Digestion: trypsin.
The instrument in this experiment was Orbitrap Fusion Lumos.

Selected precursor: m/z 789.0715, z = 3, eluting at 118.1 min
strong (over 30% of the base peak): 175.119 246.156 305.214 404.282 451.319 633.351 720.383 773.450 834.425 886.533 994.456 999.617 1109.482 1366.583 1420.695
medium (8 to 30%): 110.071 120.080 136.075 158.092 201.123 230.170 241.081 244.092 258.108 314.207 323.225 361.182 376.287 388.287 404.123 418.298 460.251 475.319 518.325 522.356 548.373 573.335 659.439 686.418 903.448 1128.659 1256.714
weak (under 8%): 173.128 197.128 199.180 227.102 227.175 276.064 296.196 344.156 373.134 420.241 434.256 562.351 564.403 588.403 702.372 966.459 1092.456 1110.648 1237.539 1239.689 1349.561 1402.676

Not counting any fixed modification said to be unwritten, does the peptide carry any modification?
Yes (a TMTpro tag on the N-terminus and carbamidomethylation on C6).

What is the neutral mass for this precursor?
Take the m/z, subtract 1.00728, multiply what remains by 3, and you get 2364.193 Da.

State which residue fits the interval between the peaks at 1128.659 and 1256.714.
Spacing 128.055 -> glutamine (Q), residue mass 128.059.

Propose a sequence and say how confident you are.
(tmtpro)-VNDSNC(cam)DQELLSLLVDAR (0.99)

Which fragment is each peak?
ion	m/z
y1-NH3	158.092
int LS-CO	173.128
y1	175.119
int LL-CO	199.180
int LS	201.123
int LL	227.175
int DQ	244.092
y2	246.156
int QE	258.108
int C(cam)D	276.064
int LLS-H2O	296.196
tag ion	305.214
int LLS	314.207
y3-NH3	344.156
y3	361.182
int DQE	373.134
a1	376.287
int C(cam)DQ	404.123
b1	404.282
y4	460.251
b2	518.325
y5	573.335
b3	633.351
y6	686.418
b4-H2O	702.372
b4	720.383
y7	773.450
b5	834.425
y8	886.533
a6	966.459
b6	994.456
y9	999.617
b7-NH3	1092.456
b7	1109.482
y10-H2O	1110.648
y10	1128.659
b8	1237.539
y11-NH3	1239.689
y11	1256.714
b9-NH3	1349.561
b9	1366.583